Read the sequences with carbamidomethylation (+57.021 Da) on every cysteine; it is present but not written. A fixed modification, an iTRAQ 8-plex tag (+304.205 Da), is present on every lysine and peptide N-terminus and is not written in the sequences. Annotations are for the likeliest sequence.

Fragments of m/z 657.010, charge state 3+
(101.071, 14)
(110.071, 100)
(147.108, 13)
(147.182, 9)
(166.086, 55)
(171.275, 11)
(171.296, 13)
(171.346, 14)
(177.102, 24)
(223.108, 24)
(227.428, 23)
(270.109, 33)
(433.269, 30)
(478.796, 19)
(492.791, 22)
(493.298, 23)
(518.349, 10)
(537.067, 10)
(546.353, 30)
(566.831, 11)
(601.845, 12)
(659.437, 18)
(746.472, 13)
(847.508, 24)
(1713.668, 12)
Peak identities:
immonium Q	101.071
immonium H	110.071
y1	166.086
y2	223.108
int. PGD	270.109
b1	433.269
b6^2	492.791
b6^2 iso1	493.298
b2	546.353
b8^2	601.845
b3	659.437
b4	746.472
b5	847.508
Putative IDs: {"QLISTHFAPGDFQGF": "99%"}
Chemical formula: C85[13C]7H133N22[15N]O25 | Share of listed intensity explained: 70% | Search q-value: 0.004 | Neutral mass: 1968.008 Da | Cleavage: one end was not made by the enzyme | Order not fixed by the main ion series: F7-A8, P9-Q13

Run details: Taxonomy: Capra hircus. Recorded for this sample: strain: Anhui white goat; material: ovary; itraq mix: prepubertal and pubertal ovaries. Protease: trypsin. Analysis was carried out on Q Exactive HF.